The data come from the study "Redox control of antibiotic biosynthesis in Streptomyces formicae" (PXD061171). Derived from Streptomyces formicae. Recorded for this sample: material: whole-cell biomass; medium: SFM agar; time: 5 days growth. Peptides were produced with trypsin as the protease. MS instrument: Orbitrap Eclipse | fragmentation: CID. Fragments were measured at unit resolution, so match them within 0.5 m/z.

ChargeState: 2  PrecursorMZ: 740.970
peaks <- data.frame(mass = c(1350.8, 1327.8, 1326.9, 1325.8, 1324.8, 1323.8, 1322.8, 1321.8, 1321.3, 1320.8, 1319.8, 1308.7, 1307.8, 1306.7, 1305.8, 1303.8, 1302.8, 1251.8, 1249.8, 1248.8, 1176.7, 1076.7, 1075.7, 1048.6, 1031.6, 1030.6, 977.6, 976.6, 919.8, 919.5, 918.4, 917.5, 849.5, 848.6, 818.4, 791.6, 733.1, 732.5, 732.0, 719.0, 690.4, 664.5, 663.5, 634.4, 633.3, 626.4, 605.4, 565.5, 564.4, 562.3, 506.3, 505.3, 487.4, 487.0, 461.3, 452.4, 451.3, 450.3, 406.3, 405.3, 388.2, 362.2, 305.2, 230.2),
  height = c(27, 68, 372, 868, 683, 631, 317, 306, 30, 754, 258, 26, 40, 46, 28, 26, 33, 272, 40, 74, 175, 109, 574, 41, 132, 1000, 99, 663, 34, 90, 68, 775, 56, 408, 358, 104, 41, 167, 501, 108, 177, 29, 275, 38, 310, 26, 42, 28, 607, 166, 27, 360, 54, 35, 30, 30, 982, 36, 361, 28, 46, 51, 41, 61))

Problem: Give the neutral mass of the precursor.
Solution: The calculation (m/z − 1.00728) × 2 returns 1479.925 Da.

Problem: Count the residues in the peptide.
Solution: Number of residues: 9.

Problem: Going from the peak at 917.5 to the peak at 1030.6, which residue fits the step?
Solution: Gap of 113.1 observed, consistent with residue mass 113.1 for leucine or isoleucine (L/I).

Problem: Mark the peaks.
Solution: y1 +K(tmtpro) 451.3; y2 +I 564.4; y3 +V 663.5; y4 +Q 791.6; y5 +G 848.6; y6 +A 919.5; y7 +G 976.6; y8 +V 1075.7; b1 +(tmtpro)-T 406.3; b2 +V 505.3; b3 +G 562.3; b4 +A 633.3; b5 +G 690.4; b6 +Q 818.4; b7 +V 917.5; b8 +I 1030.6; b2-H2O 487.4; a4 605.4; p-H2O^2 732.0; y1 iso1 452.4; b2 iso1 506.3; y2 iso1 565.5; b4 iso1 634.4; y3 iso1 664.5; y5 iso1 849.5; b7 iso1 918.4; y7 iso1 977.6; b8 iso1 1031.6; y8 iso1 1076.7

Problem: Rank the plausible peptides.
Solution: (tmtpro)-TVGAGQVIK(tmtpro)
Chance of being right: 0.99